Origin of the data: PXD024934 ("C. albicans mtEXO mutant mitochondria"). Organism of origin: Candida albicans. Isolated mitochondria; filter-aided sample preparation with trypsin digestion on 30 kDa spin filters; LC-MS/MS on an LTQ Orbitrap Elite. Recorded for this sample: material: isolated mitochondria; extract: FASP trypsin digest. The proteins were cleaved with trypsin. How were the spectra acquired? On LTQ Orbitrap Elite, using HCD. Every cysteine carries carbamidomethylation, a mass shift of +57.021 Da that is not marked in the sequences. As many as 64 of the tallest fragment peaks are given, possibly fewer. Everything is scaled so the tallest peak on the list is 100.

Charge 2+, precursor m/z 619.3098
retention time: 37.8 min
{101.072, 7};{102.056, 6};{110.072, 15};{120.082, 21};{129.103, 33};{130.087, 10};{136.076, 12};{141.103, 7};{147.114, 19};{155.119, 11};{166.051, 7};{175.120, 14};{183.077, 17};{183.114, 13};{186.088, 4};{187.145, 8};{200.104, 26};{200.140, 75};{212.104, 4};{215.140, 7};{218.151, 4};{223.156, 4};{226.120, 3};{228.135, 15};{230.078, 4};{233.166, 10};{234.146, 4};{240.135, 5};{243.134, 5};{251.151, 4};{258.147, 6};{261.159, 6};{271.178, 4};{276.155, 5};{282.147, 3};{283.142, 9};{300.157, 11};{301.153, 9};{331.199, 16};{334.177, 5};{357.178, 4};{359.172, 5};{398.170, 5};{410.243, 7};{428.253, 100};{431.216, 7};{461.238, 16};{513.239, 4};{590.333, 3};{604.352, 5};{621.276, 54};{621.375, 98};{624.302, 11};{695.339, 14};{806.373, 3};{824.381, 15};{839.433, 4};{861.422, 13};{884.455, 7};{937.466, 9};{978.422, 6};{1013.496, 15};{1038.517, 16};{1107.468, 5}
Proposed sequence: AQTLEAYGQEK
Confidence: 99%
Modified residues: none; Chemical formula: C53H84N14O20; Calculated mass: 1236.5986 Da; Bond coverage: 8 of 10; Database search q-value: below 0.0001; Species: Candida albicans
Fragment annotation:
{101.072, 7} <Q immonium>;{102.056, 6} <E immonium>;{110.072, 15} <?>;{120.082, 21} <?>;{129.103, 33} <y1-H2O>;{130.087, 10} <y1-NH3>;{136.076, 12} <Y immonium>;{141.103, 7} <?>;{147.114, 19} <y1>;{155.119, 11} <?>;{166.051, 7} <?>;{175.120, 14} <?>;{183.077, 17} <b2-NH3>;{183.114, 13} <?>;{186.088, 4} <?>;{187.145, 8} <?>;{200.104, 26} <b2>;{200.140, 75} <?>;{212.104, 4} <?>;{215.140, 7} <?>;{218.151, 4} <?>;{223.156, 4} <?>;{226.120, 3} <?>;{228.135, 15} <?>;{230.078, 4} <?>;{233.166, 10} <?>;{234.146, 4} <?>;{240.135, 5} <?>;{243.134, 5} <?>;{251.151, 4} <?>;{258.147, 6} <y2-H2O>;{261.159, 6} <?>;{271.178, 4} <?>;{276.155, 5} <y2>;{282.147, 3} <?>;{283.142, 9} <b3-H2O>;{300.157, 11} <?>;{301.153, 9} <b3>;{331.199, 16} <?>;{334.177, 5} <?>;{357.178, 4} <?>;{359.172, 5} <?>;{398.170, 5} <?>;{410.243, 7} <?>;{428.253, 100} <?>;{431.216, 7} <?>;{461.238, 16} <y4>;{513.239, 4} <?>;{590.333, 3} <?>;{604.352, 5} <?>;{621.276, 54} <?>;{621.375, 98} <?>;{624.302, 11} <y5>;{695.339, 14} <y6>;{806.373, 3} <y7-H2O>;{824.381, 15} <y7>;{839.433, 4} <?>;{861.422, 13} <?>;{884.455, 7} <?>;{937.466, 9} <y8>;{978.422, 6} <?>;{1013.496, 15} <?>;{1038.517, 16} <y9>;{1107.468, 5} <?>